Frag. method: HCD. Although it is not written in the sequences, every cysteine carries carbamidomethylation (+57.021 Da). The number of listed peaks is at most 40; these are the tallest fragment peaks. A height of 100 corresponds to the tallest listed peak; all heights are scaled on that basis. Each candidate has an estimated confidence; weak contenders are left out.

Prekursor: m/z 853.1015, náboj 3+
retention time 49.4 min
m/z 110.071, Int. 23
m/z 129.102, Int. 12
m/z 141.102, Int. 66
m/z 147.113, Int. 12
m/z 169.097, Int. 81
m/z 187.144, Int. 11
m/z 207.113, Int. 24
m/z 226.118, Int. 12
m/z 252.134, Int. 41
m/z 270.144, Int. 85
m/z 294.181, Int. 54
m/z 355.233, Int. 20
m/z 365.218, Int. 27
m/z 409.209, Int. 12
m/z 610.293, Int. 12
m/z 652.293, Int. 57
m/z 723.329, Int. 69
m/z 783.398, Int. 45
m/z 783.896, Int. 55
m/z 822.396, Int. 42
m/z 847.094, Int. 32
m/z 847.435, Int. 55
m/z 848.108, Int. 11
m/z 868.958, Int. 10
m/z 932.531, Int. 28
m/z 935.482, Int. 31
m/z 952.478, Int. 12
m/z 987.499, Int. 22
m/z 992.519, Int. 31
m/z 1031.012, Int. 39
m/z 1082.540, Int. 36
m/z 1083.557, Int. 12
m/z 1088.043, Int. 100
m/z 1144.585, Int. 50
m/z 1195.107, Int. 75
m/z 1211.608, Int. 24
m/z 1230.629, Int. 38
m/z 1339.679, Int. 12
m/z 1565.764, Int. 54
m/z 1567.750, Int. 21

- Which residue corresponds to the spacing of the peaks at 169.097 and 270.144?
  For a gap of 101.047, the match is threonine (T), with residue mass 101.048.

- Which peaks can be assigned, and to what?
  imm H 110.071 | y1-H2O 129.102 | a2 141.102 | y1 147.113 | b2 169.097 | b3-H2O 252.134 | b3 270.144 | y2 294.181 | b4-H2O 365.218 | y3 409.209 | y6 652.293 | y7 723.329 | y14++ 783.398 | y14++ M+1 783.896 | y8 822.396 | parent-H2O+++ 847.094 | parent-NH3+++ 847.435 | y9 935.482 | y18++ 987.499 | b10 992.519 | y19++ 1031.012 | y10 1082.540 | y20++ 1088.043 | y21++ 1144.585 | y22++ 1195.107 | y11 1211.608 | y23++ 1230.629 | y12 1339.679 | y14 1565.764

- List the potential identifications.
  PATINSASLHPEKEFLVAGGEDFK 99%

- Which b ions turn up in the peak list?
  b2, b3 and b10.